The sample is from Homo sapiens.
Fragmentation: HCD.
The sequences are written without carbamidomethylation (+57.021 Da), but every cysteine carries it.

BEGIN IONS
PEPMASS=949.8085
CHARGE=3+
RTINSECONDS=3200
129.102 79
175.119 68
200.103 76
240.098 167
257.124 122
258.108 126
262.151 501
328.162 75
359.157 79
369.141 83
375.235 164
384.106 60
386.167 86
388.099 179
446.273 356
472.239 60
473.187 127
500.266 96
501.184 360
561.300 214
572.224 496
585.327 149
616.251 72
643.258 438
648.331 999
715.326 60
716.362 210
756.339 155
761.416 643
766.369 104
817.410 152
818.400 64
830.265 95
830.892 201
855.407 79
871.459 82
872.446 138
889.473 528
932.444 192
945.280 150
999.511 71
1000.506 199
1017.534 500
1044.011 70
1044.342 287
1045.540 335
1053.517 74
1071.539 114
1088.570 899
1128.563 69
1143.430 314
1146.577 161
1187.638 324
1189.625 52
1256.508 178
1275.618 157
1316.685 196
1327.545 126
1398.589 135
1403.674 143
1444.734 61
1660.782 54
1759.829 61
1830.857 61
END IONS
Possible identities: {"KVDELMTDITEQQEVAQQISDAISR": "99%"}
Modifications: none
Elemental formula: C118H199N33O46S
Cleavages seen: 20 of 24
Protein's organism: Homo sapiens
Precursor neutral mass: 2846.404 Da
Residues whose order the peaks leave open: K1-E4, I9-T10
Annotation:
- 175.119: y1
- 200.103: internal AQ
- 240.098: internal EQ-18
- 257.124: internal QQ
- 258.108: internal EQ
- 262.151: y2
- 328.162: internal AQQ
- 359.157: internal TEQ
- 375.235: y3
- 386.167: internal EQQ
- 446.273: y4
- 472.239: b4
- 500.266: y9-18^2
- 561.300: y5
- 585.327: b5
- 648.331: y6
- 716.362: b6
- 761.416: y7
- 766.369: b13^2
- 817.410: b7
- 830.892: b14^2
- 871.459: y8-18
- 872.446: y8-17
- 889.473: y8
- 932.444: b8
- 999.511: y9-18
- 1000.506: y9-17
- 1017.534: y9
- 1044.011: b18^2
- 1071.539: y10-17
- 1088.570: y10
- 1128.563: b10-18
- 1146.577: b10
- 1187.638: y11
- 1275.618: b11
- 1316.685: y12
- 1403.674: b12
- 1444.734: y13
- 1660.782: b14
- 1759.829: b15
- 1830.857: b16